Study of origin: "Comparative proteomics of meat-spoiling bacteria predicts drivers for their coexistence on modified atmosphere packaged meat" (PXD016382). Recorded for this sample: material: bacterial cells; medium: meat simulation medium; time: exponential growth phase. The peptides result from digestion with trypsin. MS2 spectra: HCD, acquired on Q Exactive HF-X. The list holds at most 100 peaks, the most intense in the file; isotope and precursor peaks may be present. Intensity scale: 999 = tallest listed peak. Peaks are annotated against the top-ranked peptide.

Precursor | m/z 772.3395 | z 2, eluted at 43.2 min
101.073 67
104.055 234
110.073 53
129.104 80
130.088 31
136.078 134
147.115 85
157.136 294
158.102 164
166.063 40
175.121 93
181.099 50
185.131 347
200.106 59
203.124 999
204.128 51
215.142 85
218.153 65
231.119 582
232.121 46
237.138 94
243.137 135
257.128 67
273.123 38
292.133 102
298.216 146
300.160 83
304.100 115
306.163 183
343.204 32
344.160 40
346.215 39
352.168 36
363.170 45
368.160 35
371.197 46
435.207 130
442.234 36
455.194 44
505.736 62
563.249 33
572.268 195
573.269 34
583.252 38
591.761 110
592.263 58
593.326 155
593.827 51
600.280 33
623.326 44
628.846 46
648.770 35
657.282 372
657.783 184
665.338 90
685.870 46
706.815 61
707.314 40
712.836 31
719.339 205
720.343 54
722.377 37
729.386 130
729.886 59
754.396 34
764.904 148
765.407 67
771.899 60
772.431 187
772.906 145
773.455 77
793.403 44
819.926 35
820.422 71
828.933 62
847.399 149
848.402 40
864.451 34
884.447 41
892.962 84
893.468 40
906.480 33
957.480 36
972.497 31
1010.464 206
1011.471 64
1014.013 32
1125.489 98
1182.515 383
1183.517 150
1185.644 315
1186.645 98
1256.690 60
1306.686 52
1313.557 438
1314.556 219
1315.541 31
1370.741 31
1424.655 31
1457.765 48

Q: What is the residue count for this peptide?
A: The peptide is 12 residues long.

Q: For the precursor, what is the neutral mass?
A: M = (m/z − 1.00728) × 2 = 1542.664 Da.

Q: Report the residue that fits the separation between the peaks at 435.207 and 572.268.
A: Observed difference: 137.061. Matching residue: histidine (H). Residue mass: 137.059.

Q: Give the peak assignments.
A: [(175.121, "y1 +R"), (306.163, "y2 +M"), (435.207, "y3 +E"), (572.268, "y4 +H"), (719.339, "y5 +F"), (847.399, "y6 +Q"), (1010.464, "y7 +Y"), (505.736, "y7(2+)"), (1125.489, "y8 +D"), (563.249, "y8(2+)"), (1182.515, "y9 +G"), (591.761, "y9(2+)"), (1313.557, "y10 +M"), (657.282, "y10(2+)"), (706.815, "y11(2+) +V"), (231.119, "b2 +MV"), (583.252, "y9-17(2+)"), (648.770, "y10-17(2+)"), (203.124, "a2"), (292.133, "internal YQ"), (304.100, "internal MGD"), (101.073, "imm Q"), (104.055, "imm M"), (110.073, "imm H"), (136.078, "imm Y"), (204.128, "a2 iso1"), (232.121, "b2 iso1"), (573.269, "y4 iso1"), (592.263, "y9(2+) iso1"), (657.783, "y10(2+) iso1"), (707.314, "y11(2+) iso1"), (720.343, "y5 iso1"), (848.402, "y6 iso1"), (1011.471, "y7 iso1"), (1183.517, "y9 iso1"), (1314.556, "y10 iso1")]

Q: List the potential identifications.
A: MVMGDYQFHEMR
How sure: very strong

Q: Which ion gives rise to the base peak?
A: m/z 203.124 is assigned as a2, that is, the first 2 residues (MV), charge 1+, minus CO.

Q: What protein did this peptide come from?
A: Histidine--tRNA ligase (hisS, A0AAW9JWI3, Carnobacterium maltaromaticum), residues 29 to 40.